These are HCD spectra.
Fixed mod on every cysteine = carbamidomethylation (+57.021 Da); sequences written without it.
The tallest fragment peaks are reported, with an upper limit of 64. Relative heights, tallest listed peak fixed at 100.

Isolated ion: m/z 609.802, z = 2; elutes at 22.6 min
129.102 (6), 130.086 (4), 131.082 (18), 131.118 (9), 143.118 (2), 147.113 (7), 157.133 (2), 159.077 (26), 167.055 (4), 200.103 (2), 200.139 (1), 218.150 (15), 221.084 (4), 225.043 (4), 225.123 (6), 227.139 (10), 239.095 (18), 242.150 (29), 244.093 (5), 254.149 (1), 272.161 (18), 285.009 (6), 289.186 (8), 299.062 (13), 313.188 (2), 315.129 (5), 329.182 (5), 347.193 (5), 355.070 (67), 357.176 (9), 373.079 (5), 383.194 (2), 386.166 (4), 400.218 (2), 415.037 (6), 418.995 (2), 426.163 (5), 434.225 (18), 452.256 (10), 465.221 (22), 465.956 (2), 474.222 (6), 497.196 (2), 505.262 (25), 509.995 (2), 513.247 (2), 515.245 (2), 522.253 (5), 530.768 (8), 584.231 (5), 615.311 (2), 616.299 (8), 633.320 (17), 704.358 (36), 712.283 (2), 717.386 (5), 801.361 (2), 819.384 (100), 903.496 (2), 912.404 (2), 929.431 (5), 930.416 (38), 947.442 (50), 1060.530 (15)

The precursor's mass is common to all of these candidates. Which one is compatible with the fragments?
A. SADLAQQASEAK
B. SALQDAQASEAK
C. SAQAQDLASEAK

Answer: B (SALQDAQASEAK).

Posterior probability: 99%
Interpreted peaks: 819.384 (y8), 947.442 (y9), 930.416 (y9-NH3), 704.358 (y7), 242.150 (LQ internal), 159.077 (b2), 505.262 (y5), 465.221 (y9-H2O 2+), 272.161 (b3), 131.082 (a2), 434.225 (y4), 633.320 (y6), 1060.530 (y10), 218.150 (y2), 357.176 (LQD internal), 530.768 (y10 2+), 616.299 (y6-NH3), 147.113 (y1), 474.222 (y9 2+), 129.102 (y1-H2O), 929.431 (y9-H2O), 329.182 (y3-H2O), 315.129 (QDA internal), 522.253 (y10-NH3 2+), 347.193 (y3), 244.093 (QD internal), 386.166 (DAQA internal), 130.086 (y1-NH3), 400.218 (b4), 615.311 (y6-H2O), 313.188 (ALQ internal), 515.245 (b5), 200.103 (AQ internal), 383.194 (b4-NH3), 200.139 (y2-H2O), 254.149 (b3-H2O)